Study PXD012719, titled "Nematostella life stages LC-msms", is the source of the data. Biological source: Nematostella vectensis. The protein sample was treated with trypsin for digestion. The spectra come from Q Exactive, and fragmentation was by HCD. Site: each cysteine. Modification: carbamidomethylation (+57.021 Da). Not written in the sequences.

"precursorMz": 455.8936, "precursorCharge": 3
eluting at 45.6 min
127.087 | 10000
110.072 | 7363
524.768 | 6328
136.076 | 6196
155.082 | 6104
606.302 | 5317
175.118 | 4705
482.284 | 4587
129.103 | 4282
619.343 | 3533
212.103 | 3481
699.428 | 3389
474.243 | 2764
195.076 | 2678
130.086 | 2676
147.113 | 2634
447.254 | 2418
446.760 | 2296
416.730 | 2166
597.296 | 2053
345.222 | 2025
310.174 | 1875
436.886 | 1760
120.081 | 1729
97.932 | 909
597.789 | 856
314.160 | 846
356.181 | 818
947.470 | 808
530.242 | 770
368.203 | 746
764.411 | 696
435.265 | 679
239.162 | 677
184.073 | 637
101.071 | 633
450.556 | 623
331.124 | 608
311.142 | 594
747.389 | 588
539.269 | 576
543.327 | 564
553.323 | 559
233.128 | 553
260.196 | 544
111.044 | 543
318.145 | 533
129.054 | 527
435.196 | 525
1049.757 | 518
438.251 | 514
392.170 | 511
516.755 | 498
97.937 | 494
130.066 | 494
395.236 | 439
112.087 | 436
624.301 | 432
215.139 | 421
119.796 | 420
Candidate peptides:
1) GPYTDNVHHAVR, 99%
PTMs: none
Share of listed intensity explained: 61%
Backbone bonds with an ion: 9 of 11
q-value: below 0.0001
From protein: Catenin alpha (NEMVEDRAFT_v1g82641, A7RIF5)
Residues: 552-563
Species: Nematostella vectensis
Precursor neutral mass: 1364.659 Da
Residues the ladder does not order: N6-V7, A10-V11
Ion assignments:
| m/z | ion |
|---|---|
| 175.118 | y1 |
| 345.222 | y3 |
| 482.284 | y4 |
| 619.343 | y5 |
| 310.174 | y5²⁺ |
| 416.730 | y7²⁺ |
| 947.470 | y8 |
| 474.243 | y8²⁺ |
| 524.768 | y9²⁺ |
| 606.302 | y10²⁺ |
| 436.886 | y11³⁺ |
| 155.082 | b2 |
| 318.145 | b3 |
| 597.296 | y10-H2O²⁺ |
| 597.789 | y10-NH3²⁺ |
| 127.087 | a2 |
| 331.124 | internal TDN |
| 110.072 | imm H |
| 112.087 | imm R-NH3 |
| 136.076 | imm Y |